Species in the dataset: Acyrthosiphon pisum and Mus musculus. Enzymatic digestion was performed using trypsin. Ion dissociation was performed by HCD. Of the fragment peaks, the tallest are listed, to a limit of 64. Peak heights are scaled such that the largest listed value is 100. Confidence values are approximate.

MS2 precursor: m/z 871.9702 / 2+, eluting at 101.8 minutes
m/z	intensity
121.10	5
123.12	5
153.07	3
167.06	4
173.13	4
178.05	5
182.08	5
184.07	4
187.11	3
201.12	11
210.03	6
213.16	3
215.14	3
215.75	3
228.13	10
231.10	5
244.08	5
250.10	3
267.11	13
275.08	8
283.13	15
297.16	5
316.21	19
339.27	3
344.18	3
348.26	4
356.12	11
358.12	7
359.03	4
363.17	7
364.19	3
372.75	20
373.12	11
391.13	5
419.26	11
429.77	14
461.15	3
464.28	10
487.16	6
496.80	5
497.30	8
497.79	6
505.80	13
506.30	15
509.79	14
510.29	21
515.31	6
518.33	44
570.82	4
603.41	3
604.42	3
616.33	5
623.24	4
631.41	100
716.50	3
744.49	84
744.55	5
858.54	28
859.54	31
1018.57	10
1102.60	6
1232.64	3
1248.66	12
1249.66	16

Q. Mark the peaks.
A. y1 +Y (182.08) | y2 +T (283.13) | b1 +(+304.21)-N (419.26) | b2 +V (518.33) | b3 +I (631.41) | b4 +I (744.49) | b5 +N (858.54) | b6 +C(+57.02) (1018.57) | b8 +TE (1248.66) | y3-H2O (364.19) | a3 (603.41) | a4 (716.50) | internal VT-CO (173.13) | internal VT (201.12) | internal VI (213.16) | internal IN (228.13) | internal TE (231.10) | internal NC(+57.02) (275.08) | internal TEL (344.18) | internal C(+57.02)TE-H2O (373.12) | internal C(+57.02)TE (391.13) | b8 isotope (1249.66)

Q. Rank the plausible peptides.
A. (+304.21)-NVIINC(+57.02)TELVTY
Est. probability: 0.99

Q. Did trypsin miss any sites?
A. None.

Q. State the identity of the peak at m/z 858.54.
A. m/z 858.54, ion b5, the first 5 residues (NVIIN), charge 1+.

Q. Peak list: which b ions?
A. b1, b2, b3, b4, b5, b6 and b8.

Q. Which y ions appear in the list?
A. y1 and y2.